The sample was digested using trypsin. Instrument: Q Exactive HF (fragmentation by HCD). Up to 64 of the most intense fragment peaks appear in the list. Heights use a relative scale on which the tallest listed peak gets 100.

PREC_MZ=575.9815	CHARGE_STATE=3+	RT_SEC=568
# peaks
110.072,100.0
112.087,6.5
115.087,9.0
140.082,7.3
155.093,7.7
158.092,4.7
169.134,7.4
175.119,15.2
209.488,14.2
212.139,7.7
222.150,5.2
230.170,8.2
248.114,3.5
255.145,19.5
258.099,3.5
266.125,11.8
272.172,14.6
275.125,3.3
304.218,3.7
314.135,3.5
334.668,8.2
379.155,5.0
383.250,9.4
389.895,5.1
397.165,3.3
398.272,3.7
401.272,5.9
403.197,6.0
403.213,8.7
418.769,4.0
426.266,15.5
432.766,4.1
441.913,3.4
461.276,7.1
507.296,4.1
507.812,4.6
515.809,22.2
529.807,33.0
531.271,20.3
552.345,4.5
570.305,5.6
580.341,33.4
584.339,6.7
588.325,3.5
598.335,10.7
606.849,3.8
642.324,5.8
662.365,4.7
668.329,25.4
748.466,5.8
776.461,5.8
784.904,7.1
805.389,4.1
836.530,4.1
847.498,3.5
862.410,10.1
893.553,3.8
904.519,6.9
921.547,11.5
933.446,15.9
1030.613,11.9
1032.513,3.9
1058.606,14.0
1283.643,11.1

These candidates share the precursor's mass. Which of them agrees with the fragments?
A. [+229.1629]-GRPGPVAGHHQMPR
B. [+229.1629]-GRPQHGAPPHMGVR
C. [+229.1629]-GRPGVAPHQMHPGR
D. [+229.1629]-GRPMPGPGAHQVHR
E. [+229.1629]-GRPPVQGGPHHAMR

Answer: A ([+229.1629]-GRPGPVAGHHQMPR). Matches among the b and y ions: 21 for A, 4 for B, 6 for C, 4 for D and 11 for E.

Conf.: 99%
Peak assignments:
| m/z | ion |
|---|---|
| 110.072 | imm H |
| 112.087 | imm R-NH3 |
| 158.092 | y1-NH3 |
| 175.119 | y1 |
| 222.150 | b2++ |
| 230.170 | intact tag |
| 255.145 | y2-NH3 |
| 266.125 | int HQ |
| 272.172 | y2 |
| 275.125 | int HH |
| 334.668 | y5++ |
| 397.165 | int HQM |
| 403.197 | y6++ |
| 403.213 | y3 |
| 426.266 | b2-NH3 |
| 432.766 | b7++ |
| 461.276 | b8++ |
| 529.807 | b9++ |
| 531.271 | y4 |
| 570.305 | precursor-NH3+++ |
| 580.341 | b4-NH3 |
| 598.335 | b10++ |
| 642.324 | y12++ |
| 662.365 | b11++ |
| 668.329 | y5 |
| 776.461 | b6-NH3 |
| 805.389 | y6 |
| 847.498 | b7-NH3 |
| 862.410 | y7 |
| 893.553 | a8 |
| 904.519 | b8-NH3 |
| 921.547 | b8 |
| 933.446 | y8 |
| 1030.613 | a9 |
| 1032.513 | y9 |
| 1058.606 | b9 |
| 1283.643 | y12 |